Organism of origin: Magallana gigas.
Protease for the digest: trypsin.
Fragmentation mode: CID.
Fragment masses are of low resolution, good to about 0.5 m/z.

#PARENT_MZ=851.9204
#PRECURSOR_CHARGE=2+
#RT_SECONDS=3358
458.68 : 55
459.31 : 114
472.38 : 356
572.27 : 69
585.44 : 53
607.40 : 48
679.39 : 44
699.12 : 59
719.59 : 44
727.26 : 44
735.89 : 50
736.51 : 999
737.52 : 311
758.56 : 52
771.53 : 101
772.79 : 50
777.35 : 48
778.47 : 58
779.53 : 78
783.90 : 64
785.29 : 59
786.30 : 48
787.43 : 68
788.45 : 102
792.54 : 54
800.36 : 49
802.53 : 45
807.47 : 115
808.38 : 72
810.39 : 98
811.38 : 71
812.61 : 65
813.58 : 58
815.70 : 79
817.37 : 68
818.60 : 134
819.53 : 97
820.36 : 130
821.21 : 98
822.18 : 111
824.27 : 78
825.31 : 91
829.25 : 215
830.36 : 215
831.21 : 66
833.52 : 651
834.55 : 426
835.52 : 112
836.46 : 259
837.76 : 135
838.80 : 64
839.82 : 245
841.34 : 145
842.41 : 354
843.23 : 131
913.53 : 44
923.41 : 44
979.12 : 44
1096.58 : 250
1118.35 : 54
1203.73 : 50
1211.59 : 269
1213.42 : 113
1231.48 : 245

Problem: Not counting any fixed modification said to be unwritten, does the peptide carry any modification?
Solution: None to report.

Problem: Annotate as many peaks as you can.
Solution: y4 = 472.38, y5 +I = 585.44, y7 +GE = 771.53, y10 +PVE = 1096.58, y11 +D = 1211.59, b6 = 607.40, b12 = 1231.48, b8-18 = 785.29

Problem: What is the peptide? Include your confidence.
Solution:
1) SAFSVDPVEGEIPAER (99%)

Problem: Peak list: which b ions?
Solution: b6 and b12.